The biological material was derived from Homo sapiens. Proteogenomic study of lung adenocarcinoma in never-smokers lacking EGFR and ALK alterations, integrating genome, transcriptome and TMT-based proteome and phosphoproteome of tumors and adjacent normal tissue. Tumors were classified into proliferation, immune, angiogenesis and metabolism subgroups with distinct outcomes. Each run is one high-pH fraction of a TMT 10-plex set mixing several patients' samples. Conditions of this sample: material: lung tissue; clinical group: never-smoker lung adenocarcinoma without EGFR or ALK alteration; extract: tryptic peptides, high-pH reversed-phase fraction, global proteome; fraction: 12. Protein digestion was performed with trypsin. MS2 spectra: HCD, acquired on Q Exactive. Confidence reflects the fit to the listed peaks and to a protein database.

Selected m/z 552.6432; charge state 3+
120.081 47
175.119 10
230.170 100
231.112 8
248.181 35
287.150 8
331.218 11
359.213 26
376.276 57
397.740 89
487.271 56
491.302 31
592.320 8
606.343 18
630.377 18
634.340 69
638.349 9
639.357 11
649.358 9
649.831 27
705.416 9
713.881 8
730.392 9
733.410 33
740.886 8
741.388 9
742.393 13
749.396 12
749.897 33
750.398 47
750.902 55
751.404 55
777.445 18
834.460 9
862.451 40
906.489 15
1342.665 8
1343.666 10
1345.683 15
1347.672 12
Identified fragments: y1 (376.276), y2 (491.302), y4++ (397.740), y8++ (649.358), b1 (359.213), b2 (487.271), b3 (634.340), b4 (733.410), b5 (862.451), y3-NH3 (630.377), y4-NH3 (777.445), y5-NH3 (906.489), a1 (331.218), a3 (606.343), a4 (705.416), a5 (834.460), Imm-F (120.081), whole tag (230.170)
Sequence: [TMT6plex]-EQFVEFRDK[TMT6plex]
Confidence: almost certain, 99%
Other possibilities: n/a
Modifications: a TMT 6/10/11-plex tag on the N-terminus and a TMT 6/10/11-plex tag on K9; Calculated mass: 1654.9085 Da; Precursor mass error: -0.4 ppm; Share of listed intensity explained: 62%; Backbone bonds with an ion: 7 of 8; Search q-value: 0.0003; Source protein: Calumenin (CALU, O43852); Protein's organism: Homo sapiens; Residues the ladder does not order: F6-R7